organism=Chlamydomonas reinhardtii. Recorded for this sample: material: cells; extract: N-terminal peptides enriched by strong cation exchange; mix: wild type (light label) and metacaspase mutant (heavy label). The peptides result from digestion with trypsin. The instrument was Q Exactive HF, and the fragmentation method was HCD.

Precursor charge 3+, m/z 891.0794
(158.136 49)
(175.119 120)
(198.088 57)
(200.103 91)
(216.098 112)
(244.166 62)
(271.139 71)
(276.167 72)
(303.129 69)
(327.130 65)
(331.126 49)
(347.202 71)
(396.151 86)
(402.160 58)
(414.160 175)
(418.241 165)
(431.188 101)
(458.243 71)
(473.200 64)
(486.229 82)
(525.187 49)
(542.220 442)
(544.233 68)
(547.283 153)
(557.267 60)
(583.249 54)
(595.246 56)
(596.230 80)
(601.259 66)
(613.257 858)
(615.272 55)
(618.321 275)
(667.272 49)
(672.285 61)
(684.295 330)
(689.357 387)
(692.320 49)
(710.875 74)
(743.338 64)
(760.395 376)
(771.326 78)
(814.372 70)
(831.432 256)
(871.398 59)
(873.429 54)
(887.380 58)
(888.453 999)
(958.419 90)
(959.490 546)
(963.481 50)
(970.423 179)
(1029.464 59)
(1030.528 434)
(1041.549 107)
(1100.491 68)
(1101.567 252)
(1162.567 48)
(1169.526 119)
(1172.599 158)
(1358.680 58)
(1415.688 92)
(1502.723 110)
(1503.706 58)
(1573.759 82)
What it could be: {"[-17.0265]-QSSQQAASQAQASGGEAAAAGAAAAEAATR": "firm, 99%"}
Calculated monoisotopic mass: 2670.2230 Da | Precursor mass error: -2.5 ppm | Intensity explained: 80% | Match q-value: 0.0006 | Source protein: N-acetyltransferase domain-containing protein (CHLRE_01g009550v5, A0A2K3E5B0) | Location: 339-368 | Observed mass: 2670.216 Da | Stretches of unproven order: Q1-Q4, Q9-A10, G14-E16
Identified fragments:
175.119 → y1 +R
276.167 → y2 +T
347.202 → y3 +A
418.241 → y4 +A
547.283 → y5 +E
618.321 → y6 +A
689.357 → y7 +A
760.395 → y8 +A
831.432 → y9 +A
888.453 → y10 +G
959.490 → y11 +A
1030.528 → y12 +A
1101.567 → y13 +A
1172.599 → y14 +A
1415.688 → y17 +GGE
1502.723 → y18 +S
1573.759 → y19 +A
414.160 → b4
542.220 → b5 +Q
613.257 → b6 +A
684.295 → b7 +A
771.326 → b8 +S
970.423 → b10 +QA
1169.526 → b12 +QA
396.151 → b4-H2O
595.246 → b6-H2O
596.230 → b6-NH3
667.272 → b7-NH3
198.088 → internal SQ-H2O
200.103 → internal QA
216.098 → internal SQ
271.139 → internal QAA
303.129 → internal SSQ
331.126 → internal SGGE
431.188 → internal SSQQ